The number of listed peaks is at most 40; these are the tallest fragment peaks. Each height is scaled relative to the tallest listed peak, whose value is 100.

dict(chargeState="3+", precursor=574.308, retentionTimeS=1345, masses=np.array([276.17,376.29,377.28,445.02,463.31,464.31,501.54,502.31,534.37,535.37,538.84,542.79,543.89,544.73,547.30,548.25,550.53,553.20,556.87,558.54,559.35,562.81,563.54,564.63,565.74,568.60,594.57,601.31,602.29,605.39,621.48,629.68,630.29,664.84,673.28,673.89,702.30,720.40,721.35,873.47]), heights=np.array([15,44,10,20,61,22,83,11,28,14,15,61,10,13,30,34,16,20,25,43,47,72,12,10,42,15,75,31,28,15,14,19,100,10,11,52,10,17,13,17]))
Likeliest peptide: (+229.16)-QC(+57.02)QQNLDAASK(+229.16)
ID confidence: 99%
Close rivals: none
Mods: a TMT 6/10/11-plex tag on the N-terminus, carbamidomethylation on C2 and a TMT 6/10/11-plex tag on K11; Share of listed intensity explained: 46%; Taxon: Homo sapiens; Precursor neutral mass: 1719.902 Da; Order not fixed by the main ion series: Q1-N5
Matched peaks:
376.29  y1
377.28  y1 13C
445.02  b5^2
463.31  y2
464.31  y2 13C
501.54  b6^2
534.37  y3
558.54  b7^2
568.60  precursor-H2O^3
594.57  b8^2
605.39  y4
630.29  b9^2
673.28  b10^2 or y10-H2O^2
720.40  y5

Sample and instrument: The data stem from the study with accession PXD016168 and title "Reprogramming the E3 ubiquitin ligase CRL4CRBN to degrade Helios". Organism(s): Homo sapiens. Experimental condition: run type: fraction series; strain: Jurkat; material: cells; health: T-cell acute lymphoblastic leukemia cell line; time: 4 hours; tmt channels: vehicle (DMSO) x3, ALV1 1 µM, ALV2 1 µM; fraction: 7. The proteins had been digested by trypsin. MS2 spectra: CID, acquired on Orbitrap Fusion Lumos. Fragment m/z values are accurate only to about 0.5.